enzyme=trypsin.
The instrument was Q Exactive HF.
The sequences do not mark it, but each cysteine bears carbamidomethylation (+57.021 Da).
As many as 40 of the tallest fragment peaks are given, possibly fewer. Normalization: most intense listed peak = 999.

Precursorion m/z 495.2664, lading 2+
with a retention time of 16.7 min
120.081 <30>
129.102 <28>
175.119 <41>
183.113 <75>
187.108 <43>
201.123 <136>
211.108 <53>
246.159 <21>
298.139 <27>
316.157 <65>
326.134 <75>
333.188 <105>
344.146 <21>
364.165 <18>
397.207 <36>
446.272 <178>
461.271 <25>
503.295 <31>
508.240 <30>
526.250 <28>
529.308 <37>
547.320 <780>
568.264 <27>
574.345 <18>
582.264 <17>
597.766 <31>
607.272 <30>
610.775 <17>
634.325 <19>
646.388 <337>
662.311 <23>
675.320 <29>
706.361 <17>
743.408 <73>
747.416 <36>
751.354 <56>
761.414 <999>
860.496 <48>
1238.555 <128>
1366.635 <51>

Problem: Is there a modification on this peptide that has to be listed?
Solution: No.

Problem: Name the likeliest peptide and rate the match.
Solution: EVDVTLSAR
Certainty: 99%
Runners-up: n/a

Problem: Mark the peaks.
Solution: y1 = 175.119 | a2 = 201.123 | b2-H2O = 211.108 | y2 = 246.159 | b3-H2O = 326.134 | y3 = 333.188 | b3 = 344.146 | y4 = 446.272 | b5-H2O = 526.250 | y5-H2O = 529.308 | y5 = 547.320 | y6 = 646.388 | y7-H2O = 743.408 | y7 = 761.414

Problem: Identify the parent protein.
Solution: Sigma 54 modulation/S30EA ribosomal protein C-terminal domain-containing protein (CHLRE_05g237450v5, A0A2K3DSW0), residues 106 to 114.

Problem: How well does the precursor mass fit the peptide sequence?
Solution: Taking 495.2667 as the calculated m/z, the error equals -0.7 ppm.